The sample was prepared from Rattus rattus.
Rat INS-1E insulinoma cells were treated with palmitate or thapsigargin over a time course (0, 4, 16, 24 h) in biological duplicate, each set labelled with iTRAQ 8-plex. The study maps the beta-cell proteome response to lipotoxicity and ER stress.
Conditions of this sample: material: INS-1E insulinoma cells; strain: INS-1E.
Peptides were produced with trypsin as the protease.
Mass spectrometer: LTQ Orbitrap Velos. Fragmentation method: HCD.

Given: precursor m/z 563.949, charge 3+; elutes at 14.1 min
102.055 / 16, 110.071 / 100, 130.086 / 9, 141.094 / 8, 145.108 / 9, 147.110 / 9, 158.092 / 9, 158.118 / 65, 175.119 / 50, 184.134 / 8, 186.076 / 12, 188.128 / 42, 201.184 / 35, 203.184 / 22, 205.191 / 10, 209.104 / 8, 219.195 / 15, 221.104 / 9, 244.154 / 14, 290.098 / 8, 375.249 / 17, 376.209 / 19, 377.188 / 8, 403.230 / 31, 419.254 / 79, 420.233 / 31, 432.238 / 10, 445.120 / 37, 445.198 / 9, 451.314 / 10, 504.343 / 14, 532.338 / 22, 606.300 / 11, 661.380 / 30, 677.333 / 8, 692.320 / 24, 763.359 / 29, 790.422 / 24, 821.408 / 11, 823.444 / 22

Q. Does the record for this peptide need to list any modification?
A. Yes, the following: an iTRAQ 8-plex tag on the N-terminus.

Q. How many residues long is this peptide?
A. 12 residues in total.

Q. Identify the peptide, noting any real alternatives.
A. (+304.21)-NIEEHASSDVER 0.99

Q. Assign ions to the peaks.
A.
y1: 175.119
y3: 403.230
y6: 692.320
y7: 763.359
b1: 419.254
b2: 532.338
b3: 661.380
b4: 790.422
y1-NH3: 158.092
a2: 504.343
int HA: 209.104
int SSD: 290.098
imm E: 102.055
imm H: 110.071

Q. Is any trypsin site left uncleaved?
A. No, none.

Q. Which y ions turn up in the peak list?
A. y1, y3, y6 and y7.

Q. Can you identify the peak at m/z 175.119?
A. At m/z 175.119 the ion is y1, which denotes the last residue (R), charge 1+.

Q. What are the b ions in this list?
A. b1, b2, b3 and b4.